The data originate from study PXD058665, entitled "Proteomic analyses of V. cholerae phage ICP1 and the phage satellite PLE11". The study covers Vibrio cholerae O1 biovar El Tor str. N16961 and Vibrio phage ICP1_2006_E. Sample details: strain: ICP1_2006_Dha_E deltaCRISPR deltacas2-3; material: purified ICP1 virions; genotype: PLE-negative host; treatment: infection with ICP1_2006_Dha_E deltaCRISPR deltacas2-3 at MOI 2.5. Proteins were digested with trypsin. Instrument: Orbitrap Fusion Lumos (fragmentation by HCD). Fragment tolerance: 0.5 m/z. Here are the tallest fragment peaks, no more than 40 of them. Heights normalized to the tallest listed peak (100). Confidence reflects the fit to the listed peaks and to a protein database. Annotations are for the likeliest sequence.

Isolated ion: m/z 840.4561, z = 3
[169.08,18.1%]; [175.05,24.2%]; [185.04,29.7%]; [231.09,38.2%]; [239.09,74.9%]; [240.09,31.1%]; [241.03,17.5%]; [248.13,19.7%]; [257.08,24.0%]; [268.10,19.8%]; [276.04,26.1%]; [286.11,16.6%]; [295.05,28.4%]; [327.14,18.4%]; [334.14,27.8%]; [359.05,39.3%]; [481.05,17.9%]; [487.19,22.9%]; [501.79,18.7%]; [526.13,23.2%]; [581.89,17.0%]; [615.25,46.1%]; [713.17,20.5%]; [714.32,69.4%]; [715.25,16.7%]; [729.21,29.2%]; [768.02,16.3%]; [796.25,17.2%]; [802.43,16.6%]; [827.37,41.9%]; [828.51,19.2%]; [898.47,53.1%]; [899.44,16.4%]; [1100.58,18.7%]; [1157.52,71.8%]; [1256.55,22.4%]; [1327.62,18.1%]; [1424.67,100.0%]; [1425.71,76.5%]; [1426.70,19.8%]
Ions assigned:
175.05: y_1 +R
615.25: y_5
714.32: y_6 +V
827.37: y_7 +L
898.47: y_8 +A
1100.58: y_10 +TT
1157.52: y_11 +G
1256.55: y_12 +V
1327.62: y_13 +A
1424.67: y_14 +P
713.17: y_14++
231.09: b_2 +DD
359.05: b_3 +Q
487.19: b_4 +Q
286.11: y_2-NH3
768.02: y_15-H2O++
802.43: b_15-H2O++ or y_22+++
715.25: y_6 13C
828.51: y_7 13C
899.44: y_8 13C
1425.71: y_14 13C
Interpretation: DDQQFGEFKPAVGTTALVNVVKR (confidence 99%)
PTMs: none | Formula: C112H179N31O35 | Calculated monoisotopic mass: 2518.3180 Da | Precursor mass error: +11.3 ppm | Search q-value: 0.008 | Protein match: Uncharacterized protein ORF123 (ORF123, F1D1E6) | Residues: 57-79 | Measured neutral mass: 2518.346 Da | Peptide ends: one end was not made by the enzyme